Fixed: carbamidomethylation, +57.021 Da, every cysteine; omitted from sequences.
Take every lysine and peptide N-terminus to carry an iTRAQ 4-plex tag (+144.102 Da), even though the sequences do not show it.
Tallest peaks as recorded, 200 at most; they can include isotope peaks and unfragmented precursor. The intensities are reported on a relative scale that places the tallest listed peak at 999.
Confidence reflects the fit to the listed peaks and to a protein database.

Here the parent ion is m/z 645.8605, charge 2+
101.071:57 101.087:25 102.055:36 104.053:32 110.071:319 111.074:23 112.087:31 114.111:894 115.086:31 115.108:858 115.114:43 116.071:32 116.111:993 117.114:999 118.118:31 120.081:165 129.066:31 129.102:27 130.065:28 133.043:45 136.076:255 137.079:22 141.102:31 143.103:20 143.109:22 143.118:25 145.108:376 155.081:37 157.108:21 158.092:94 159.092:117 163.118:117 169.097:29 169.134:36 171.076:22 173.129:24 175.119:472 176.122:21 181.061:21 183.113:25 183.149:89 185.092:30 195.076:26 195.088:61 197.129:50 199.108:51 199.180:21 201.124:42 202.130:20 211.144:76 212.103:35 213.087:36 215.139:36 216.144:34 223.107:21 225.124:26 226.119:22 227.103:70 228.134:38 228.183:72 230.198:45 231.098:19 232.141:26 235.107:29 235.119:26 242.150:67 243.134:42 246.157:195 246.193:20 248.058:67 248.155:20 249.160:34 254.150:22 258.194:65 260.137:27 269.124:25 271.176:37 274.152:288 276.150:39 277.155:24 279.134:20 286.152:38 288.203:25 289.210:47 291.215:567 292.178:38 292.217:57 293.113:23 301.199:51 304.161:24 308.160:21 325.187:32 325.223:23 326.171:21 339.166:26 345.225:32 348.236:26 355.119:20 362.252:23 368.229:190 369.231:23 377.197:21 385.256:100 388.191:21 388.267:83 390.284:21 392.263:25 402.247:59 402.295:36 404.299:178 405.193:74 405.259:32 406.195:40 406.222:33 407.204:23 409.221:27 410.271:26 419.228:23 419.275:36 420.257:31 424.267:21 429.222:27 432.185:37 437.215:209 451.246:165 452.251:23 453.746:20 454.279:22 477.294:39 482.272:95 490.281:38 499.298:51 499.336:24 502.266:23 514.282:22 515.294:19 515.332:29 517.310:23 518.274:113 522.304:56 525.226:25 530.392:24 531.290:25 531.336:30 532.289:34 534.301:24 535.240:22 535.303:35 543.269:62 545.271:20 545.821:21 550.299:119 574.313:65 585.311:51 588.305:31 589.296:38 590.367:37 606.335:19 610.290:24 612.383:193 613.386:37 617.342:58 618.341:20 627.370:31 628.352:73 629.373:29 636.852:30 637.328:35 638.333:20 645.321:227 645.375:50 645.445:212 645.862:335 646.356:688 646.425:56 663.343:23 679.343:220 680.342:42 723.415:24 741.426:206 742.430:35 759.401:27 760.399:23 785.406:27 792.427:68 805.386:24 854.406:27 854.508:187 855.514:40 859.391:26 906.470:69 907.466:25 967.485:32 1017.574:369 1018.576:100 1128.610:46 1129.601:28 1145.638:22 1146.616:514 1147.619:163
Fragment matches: 102.06 imm. E, 112.09 imm. R-NH3, 114.11 reporter, 115.11 reporter, 115.11 reporter, 116.11 reporter, 117.11 reporter, 118.12 reporter isotope, 136.08 imm. Y, 137.08 imm. Y isotope, 145.11 tag ion, 157.11 y1-H2O, 158.09 y1-NH3, 175.12 y1, 176.12 y1 isotope, 246.16 a1, 271.18 y2-NH3, 274.15 b1, 288.20 y2, 325.19 int. INP, 368.23 y3-NH3, 369.23 y3-NH3 isotope, 385.26 y3, 406.20 int. YIE, 409.22 a2, 437.22 b2, 482.27 y4-NH3, 499.30 y4, 522.30 a3, 532.29 b3-H2O, 550.30 b3, 612.38 y5, 613.39 y5 isotope, 636.85 precursor-H2O^2, 645.86 precursor^2, 679.34 b4, 680.34 b4 isotope, 723.42 y6-H2O, 741.43 y6, 742.43 y6 isotope, 792.43 b5, 854.51 y7, 855.51 y7 isotope, 906.47 b6, 907.47 b6 isotope, 1017.57 y8, 1018.58 y8 isotope
Peptide matches:
1. EYIEINPLR	99%
Formula: C56[13C]3H95N14[15N]O17 | Theoretical neutral mass: 1289.7101 Da | Error: -2.9 ppm | Cleavages seen: 8 of 8 | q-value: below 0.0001 | Source protein: Glutathione S-transferase theta-4 (Gstt4, Q9D4P7) | Organism: Mus musculus | Observed mass: 1289.706 Da | Stretches of unproven order: none

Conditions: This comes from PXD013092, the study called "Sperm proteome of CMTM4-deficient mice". Source species: Mus musculus. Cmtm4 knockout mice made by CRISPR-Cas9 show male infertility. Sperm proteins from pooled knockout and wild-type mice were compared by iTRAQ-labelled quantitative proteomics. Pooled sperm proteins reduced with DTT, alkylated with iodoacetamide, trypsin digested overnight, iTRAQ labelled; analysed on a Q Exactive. Experimental condition: material: sperm; itraq mix: Cmtm4 knockout and wild type. Digest: trypsin. Measurements were performed with Q Exactive as the instrument.